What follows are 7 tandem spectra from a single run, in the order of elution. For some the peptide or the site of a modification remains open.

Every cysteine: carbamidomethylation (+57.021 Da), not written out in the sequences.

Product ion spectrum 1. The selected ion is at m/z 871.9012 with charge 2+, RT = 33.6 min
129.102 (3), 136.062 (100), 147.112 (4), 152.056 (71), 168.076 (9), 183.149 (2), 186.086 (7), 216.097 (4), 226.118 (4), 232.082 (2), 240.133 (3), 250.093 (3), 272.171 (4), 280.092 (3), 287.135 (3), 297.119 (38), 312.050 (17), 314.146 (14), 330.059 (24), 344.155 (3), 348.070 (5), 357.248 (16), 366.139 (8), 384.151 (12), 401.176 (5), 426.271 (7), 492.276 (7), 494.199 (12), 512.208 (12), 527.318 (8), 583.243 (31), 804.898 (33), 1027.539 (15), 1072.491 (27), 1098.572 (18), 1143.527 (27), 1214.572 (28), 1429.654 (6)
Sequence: QGQSQAASSSSVTS[Phospho]PIK
Match confidence: 0.95
Bonds covered: 8 of 16
Ion assignments: y1-H2O at 129.102 | y1 at 147.112 | b2-H2O at 168.076 | b2 at 186.086 | int QS at 216.097 | int SQA at 287.135 | b3-NH3 at 297.119 | b3 at 314.146 | int QSQ at 344.155 | y3 at 357.248 | b4-NH3 at 384.151 | b4 at 401.176 | y4-H3PO4 at 426.271 | b5-NH3 at 512.208 | y5-H3PO4 at 527.318 | b6-NH3 at 583.243 | y10 at 1072.491 | y11 at 1143.527 | y12 at 1214.572 | y14 at 1429.654

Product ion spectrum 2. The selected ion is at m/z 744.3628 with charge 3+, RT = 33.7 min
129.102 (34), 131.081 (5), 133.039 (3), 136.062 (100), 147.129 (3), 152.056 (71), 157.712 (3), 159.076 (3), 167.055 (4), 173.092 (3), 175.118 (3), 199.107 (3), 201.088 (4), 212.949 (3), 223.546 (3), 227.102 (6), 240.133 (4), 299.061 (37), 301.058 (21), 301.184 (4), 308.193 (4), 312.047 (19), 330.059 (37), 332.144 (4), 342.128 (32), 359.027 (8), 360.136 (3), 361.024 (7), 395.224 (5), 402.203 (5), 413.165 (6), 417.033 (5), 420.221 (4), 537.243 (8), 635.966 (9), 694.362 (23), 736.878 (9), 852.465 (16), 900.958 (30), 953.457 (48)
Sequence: no reliable match

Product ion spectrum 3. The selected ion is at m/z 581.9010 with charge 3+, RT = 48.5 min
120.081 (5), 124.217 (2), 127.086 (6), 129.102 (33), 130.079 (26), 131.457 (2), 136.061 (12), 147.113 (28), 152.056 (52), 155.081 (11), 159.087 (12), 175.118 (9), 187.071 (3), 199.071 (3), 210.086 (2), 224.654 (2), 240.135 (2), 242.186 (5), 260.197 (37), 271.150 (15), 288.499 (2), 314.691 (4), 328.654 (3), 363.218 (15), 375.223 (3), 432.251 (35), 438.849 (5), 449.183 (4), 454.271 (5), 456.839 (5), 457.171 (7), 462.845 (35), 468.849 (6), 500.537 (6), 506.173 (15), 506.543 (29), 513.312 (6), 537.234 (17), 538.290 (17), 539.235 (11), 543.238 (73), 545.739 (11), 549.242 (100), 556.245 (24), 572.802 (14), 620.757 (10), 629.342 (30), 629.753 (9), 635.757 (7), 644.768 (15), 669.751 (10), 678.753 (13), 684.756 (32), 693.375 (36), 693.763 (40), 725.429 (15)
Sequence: unknown

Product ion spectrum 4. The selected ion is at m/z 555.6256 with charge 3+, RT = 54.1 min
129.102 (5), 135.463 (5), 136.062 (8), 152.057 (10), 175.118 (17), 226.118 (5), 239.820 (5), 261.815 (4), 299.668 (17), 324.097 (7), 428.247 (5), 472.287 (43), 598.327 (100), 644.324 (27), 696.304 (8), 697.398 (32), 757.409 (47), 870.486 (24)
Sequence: KGEISELLVGS[Phospho]PSIR
Match confidence: 0.99
Bonds covered: 7 of 14
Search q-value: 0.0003
Ion assignments: y1 at 175.118 | y6-H3PO4²⁺ at 299.668 | int VGS[Phospho] at 324.097 | b4 at 428.247 | y4 at 472.287 | y6-H3PO4 at 598.327 | b6 at 644.324 | y6 at 696.304 | y7-H3PO4 at 697.398 | b7 at 757.409 | b8 at 870.486

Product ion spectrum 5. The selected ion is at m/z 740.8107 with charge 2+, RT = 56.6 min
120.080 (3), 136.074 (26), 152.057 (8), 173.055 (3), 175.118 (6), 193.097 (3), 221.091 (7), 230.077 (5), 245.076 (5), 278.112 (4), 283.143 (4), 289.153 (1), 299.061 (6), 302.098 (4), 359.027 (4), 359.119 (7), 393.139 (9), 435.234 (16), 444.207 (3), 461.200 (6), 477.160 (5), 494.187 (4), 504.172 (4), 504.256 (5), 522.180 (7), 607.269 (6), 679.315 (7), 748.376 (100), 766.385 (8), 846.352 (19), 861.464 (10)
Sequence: YGGDEIPFS[Phospho]PYR
Match confidence: 0.99
Bonds covered: 7 of 11
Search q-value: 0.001
Ion assignments: imm F at 120.080 | imm Y at 136.074 | int GD at 173.055 | y1 at 175.118 | a2 at 193.097 | b2 at 221.091 | int GGD at 230.077 | int DE at 245.076 | b3 at 278.112 | int GDE at 302.098 | int GGDE at 359.119 | b4 at 393.139 | y3 at 435.234 | a5 at 494.187 | b5-H2O at 504.172 | y4-H3PO4 at 504.256 | b5 at 522.180 | y6-H3PO4 at 748.376 | y6 at 846.352 | y7-H3PO4 at 861.464

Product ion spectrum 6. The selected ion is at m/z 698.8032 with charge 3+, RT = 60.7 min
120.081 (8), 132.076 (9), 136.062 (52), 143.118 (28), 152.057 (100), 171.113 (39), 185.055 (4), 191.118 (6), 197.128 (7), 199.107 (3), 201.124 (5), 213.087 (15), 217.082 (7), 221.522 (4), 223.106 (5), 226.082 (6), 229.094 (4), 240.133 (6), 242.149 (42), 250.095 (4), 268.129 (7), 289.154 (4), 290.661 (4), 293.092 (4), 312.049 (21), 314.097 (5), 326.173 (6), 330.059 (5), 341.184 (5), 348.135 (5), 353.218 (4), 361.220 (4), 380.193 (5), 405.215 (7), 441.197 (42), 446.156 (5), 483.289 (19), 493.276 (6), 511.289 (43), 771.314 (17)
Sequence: unassigned

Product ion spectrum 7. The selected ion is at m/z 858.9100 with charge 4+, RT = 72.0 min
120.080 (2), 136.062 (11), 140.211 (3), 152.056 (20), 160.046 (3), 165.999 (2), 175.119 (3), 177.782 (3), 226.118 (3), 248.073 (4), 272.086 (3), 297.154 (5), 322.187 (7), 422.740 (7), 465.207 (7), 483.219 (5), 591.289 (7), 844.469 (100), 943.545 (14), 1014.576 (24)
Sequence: SCS[Phospho]PSPVSPQVQPQAADTISDSVAVPASLLGMR
Match confidence: 0.20
Runners-up: SCSPS[Phospho]PVSPQVQPQAADTISDSVAVPASLLGMR 0.15; SCSPSPVS[Phospho]PQVQPQAADTISDSVAVPASLLGMR 0.15; none of these 0.50
Ion assignments (top candidate): y1 at 175.119 | int PQ at 226.118 | b2 at 248.073 | int PQA at 297.154 | y8²⁺ at 422.740 | int PQAAD at 483.219 | y8 at 844.469 | y9 at 943.545 | y10 at 1014.576

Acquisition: The sample derives from Homo sapiens. Conditions of this sample: material: cancer cell line. Protein digestion was performed with trypsin. The instrument in this experiment was Q Exactive Plus.